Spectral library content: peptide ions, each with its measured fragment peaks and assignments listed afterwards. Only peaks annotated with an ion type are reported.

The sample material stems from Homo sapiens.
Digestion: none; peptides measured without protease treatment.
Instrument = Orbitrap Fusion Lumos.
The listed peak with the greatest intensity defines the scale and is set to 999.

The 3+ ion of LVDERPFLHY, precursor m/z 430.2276
110.072 823 immonium H
136.076 148 immonium Y
182.082 99 y(1)
185.165 534 a(2)
319.141 396 y(2)
676.348 137 y(5)
829.460 318 a(7)
857.455 881 b(7)
961.493 759 y(7)
1076.518 999 y(8)
1175.588 722 y(9)
Chance of being right: 0.99

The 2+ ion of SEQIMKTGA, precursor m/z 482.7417
101.071 155 immonium Q
147.077 72 y(2)
189.088 640 a(2)
214.156 57 internal QI-CO
217.083 444 b(2)
240.099 50 internal EQ-H2O
242.151 58 internal QI
248.125 97 y(3)
258.109 42 internal EQ
260.143 223 internal MK
327.131 42 b(3)-H2O
345.142 370 b(3)
361.192 51 internal MKT
373.228 64 internal IMK
376.220 427 y(4)
458.226 80 b(4)
474.276 84 internal IMKT
489.251 47 y(5)-H2O
501.287 40 internal QIMK
507.261 836 y(5)
602.335 102 y(6)-H2O
620.346 579 y(6)
730.395 999 y(7)-H2O
731.379 421 y(7)-NH3
748.405 485 y(7)
818.411 49 b(7)
859.438 57 y(8)-H2O
860.420 43 y(8)-NH3
Chance of being right: 0.99

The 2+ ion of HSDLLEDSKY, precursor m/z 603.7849
110.072 274 immonium H
136.076 61 immonium Y
182.082 56 y(1)
225.099 145 b(2)
310.177 84 y(2)
340.126 76 b(3)
397.210 131 y(3)
453.211 123 b(4)
566.296 166 b(5)
641.280 50 y(5)
695.339 172 b(6)
792.355 90 b(7)-H2O
810.367 409 b(7)
879.388 192 b(8)-H2O
897.399 346 b(8)
982.476 118 y(8)
1025.493 54 b(9)
1069.509 224 y(9)
1206.570 999 precursor
Chance of being right: 0.99

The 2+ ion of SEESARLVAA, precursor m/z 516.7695
102.055 30 immonium E
161.093 174 y(2)
171.113 20 internal VA
189.088 375 a(2)
199.072 24 b(2)-H2O
217.083 300 b(2)
346.126 53 b(3)
529.347 51 y(5)
600.385 83 y(6)
660.297 217 b(6)
687.417 476 y(7)
745.386 48 a(7)
773.381 362 b(7)
798.450 64 y(8)-H2O
816.460 999 y(8)
844.455 301 a(8)
872.450 492 b(8)
927.492 28 y(9)-H2O
943.487 81 b(9)
945.502 21 y(9)
Chance of being right: 0.99

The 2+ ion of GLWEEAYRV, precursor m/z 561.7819
143.118 204 a(2)
159.092 517 immonium W
171.113 48 b(2)
274.188 52 y(2)
288.136 43 internal WE-CO
316.130 111 internal WE
357.193 76 b(3)
437.252 111 y(3)
486.237 33 b(4)
508.290 259 y(4)
619.322 43 y(5)-H2O
637.333 693 y(5)
748.365 98 y(6)-H2O
766.376 999 y(6)
935.435 514 y(7)-NH3
952.456 877 y(7)
Chance of being right: 0.99